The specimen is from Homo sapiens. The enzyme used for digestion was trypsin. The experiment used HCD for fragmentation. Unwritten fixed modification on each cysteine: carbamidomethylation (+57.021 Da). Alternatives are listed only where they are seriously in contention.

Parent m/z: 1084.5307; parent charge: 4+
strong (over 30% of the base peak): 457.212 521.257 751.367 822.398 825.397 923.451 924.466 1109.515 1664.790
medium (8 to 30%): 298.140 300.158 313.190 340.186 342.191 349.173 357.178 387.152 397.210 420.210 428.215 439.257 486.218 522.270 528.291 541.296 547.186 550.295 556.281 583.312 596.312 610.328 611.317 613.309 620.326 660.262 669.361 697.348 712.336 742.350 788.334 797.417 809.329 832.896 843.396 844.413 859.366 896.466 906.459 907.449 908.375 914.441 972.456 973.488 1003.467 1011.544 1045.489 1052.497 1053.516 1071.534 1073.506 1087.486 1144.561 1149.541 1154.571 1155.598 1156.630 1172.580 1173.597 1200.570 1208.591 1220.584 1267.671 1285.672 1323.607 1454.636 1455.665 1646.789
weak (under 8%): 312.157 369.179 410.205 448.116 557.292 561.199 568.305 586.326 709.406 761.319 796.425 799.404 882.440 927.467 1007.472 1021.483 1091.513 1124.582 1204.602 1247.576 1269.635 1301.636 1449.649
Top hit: VQEEPELVFTLGDCDVIQALDLSVPLMDVGETAMVTADSK
Certainty: 99%
PTMs: only the fixed ones; Monoisotopic mass: 4334.0896 Da; Intensity explained: 65%; Source protein: Peptidyl-prolyl cis-trans isomerase FKBP8 (FKBP8, Q14318); Protein positions: 137-176; Neutral mass: 4334.094 Da; Stretches of unproven order: V1-E3, P5-L7, G12-S23, P25-L26, D38-K40
Assignments: y3 +DSK at 349.173, y4 +A at 420.210, y5 +T at 521.257, y6 +V at 620.326, y7 +M at 751.367, y8 +A at 822.398, y9 +T at 923.451, y10 +E at 1052.497, y11 +G at 1109.515, y12 +V at 1208.591, y13 +D at 1323.607, y14 +M at 1454.636, y16 +PL at 1664.790, y16^2 at 832.896, y17^2 +V at 882.440, b3 +VQE at 357.178, b4 +E at 486.218, b7 +PEL at 825.397, b8 +V at 924.466, b9 +F at 1071.534, b10 +T at 1172.580, b11 +L at 1285.672, y11-18 at 1091.513, y16-18 at 1646.789, y19-18^2 at 973.488, b8-18 at 906.459, b8-17 at 907.449, b9-18 at 1053.516, b10-18 at 1154.571, b11-18 at 1267.671, int(ALD) at 300.158, int(IQA) at 313.190, int(PEL) at 340.186, int(QEE) at 387.152, int(QALD) at 428.215, int(PELV) at 439.257, int(GDCD) at 448.116, int(PLMD) at 457.212, int(PLMDV) at 556.281, int(PELVF) at 586.326